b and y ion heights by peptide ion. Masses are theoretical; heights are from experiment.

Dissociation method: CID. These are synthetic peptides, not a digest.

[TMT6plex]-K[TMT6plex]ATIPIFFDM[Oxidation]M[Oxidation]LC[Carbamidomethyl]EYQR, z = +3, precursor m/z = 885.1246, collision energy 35
- 303.18 (5.55) = y2
- 329.74 (5.55) = b2++
- 380.26 (25.00) = b3++
- 436.80 (50.00) = b4++
- 466.24 (19.45) = y3
- 485.33 (11.11) = b5++
- 541.87 (50.00) = b6++
- 581.74 (2.78) = y8++
- 587.43 (5.55) = b1
- 595.28 (25.00) = y4
- 615.40 (52.78) = b7++
- 639.25 (2.78) = y9++
- 658.47 (22.22) = b2
- 688.94 (22.22) = b8++
- 712.79 (16.66) = y10++
- 746.45 (77.78) = b9++
- 755.31 (38.89) = y5
- 759.51 (11.11) = b3
- 786.32 (16.66) = y11++
- 819.97 (27.78) = b10++
- 842.86 (100.00) = y12++
- 868.40 (33.33) = y6
- 872.60 (50.00) = b4
- 891.39 (2.78) = y13++
- 893.49 (5.55) = b11++
- 947.93 (2.78) = y14++
- 950.03 (25.00) = b12++
- 969.65 (5.55) = b5
- 998.45 (5.55) = y15++
- 1015.43 (13.89) = y7
- 1030.05 (16.66) = b13++
- 1033.97 (8.33) = y16++
- 1082.73 (22.22) = b6
- 1094.57 (19.45) = b14++
- 1162.47 (19.45) = y8
- 1176.10 (5.55) = b15++
- 1229.80 (13.89) = b7
- 1240.13 (13.89) = b16++
- 1277.50 (11.11) = y9
- 1376.87 (2.78) = b8
- 1424.56 (11.11) = y10
- 1491.90 (2.78) = b9
- 1571.63 (8.33) = y11
- 1781.77 (5.55) = y13

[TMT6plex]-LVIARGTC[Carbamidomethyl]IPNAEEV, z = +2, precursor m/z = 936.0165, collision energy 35
- 343.25 (8.00) = b1
- 442.32 (8.00) = b2
- 550.83 (7.00) = b8++
- 555.41 (6.00) = b3
- 561.25 (2.00) = y5
- 607.37 (8.00) = b9++
- 623.30 (1.00) = y11++
- 626.44 (4.00) = b4
- 655.89 (7.00) = b10++
- 658.30 (31.01) = y6
- 658.82 (12.00) = y12++
- 712.92 (28.00) = b11++
- 748.43 (29.00) = b12++
- 764.89 (1.00) = y14++
- 771.39 (5.00) = y7
- 782.54 (6.00) = b5
- 812.96 (75.00) = b13++
- 839.57 (1.00) = b6
- 877.48 (100.00) = b14++
- 1100.64 (9.00) = b8
- 1213.73 (60.01) = b9
- 1245.59 (2.00) = y11
- 1316.63 (6.00) = y12
- 1424.82 (2.00) = b11
- 1429.71 (6.00) = y13
- 1495.86 (2.00) = b12
- 1528.78 (6.00) = y14
- 1624.90 (1.00) = b13

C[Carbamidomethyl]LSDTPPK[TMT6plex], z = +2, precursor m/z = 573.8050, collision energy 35
- 274.12 (9.00) = b2
- 361.15 (7.00) = b3
- 376.28 (100.00) = y1
- 437.25 (2.00) = y6++
- 473.33 (17.00) = y2
- 476.18 (13.00) = b4
- 493.79 (2.00) = y7++
- 671.43 (15.00) = y4
- 674.28 (4.00) = b6
- 771.33 (3.00) = b7
- 786.46 (7.00) = y5
- 873.49 (17.00) = y6

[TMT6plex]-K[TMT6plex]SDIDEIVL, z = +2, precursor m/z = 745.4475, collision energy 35
- 509.30 (34.01) = b5++
- 573.82 (47.00) = b6++
- 630.37 (89.99) = b7++
- 679.90 (100.00) = b8++
- 789.49 (2.00) = b3
- 1017.60 (1.00) = b5
- 1146.64 (2.00) = b6
- 1259.72 (3.00) = b7

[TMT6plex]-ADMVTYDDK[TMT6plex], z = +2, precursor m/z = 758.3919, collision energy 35
- 301.21 (10.00) = b1
- 376.28 (100.00) = y1
- 416.23 (77.00) = b2
- 491.30 (68.99) = y2
- 547.27 (37.01) = b3
- 606.33 (14.00) = y3
- 608.29 (1.00) = y8++
- 646.34 (37.01) = b4
- 747.39 (7.00) = b5
- 769.39 (14.00) = y4
- 870.44 (46.00) = y5
- 910.45 (8.00) = b6
- 969.51 (18.99) = y6
- 1025.48 (66.99) = b7
- 1100.55 (45.00) = y7
- 1140.51 (64.01) = b8
- 1215.58 (11.00) = y8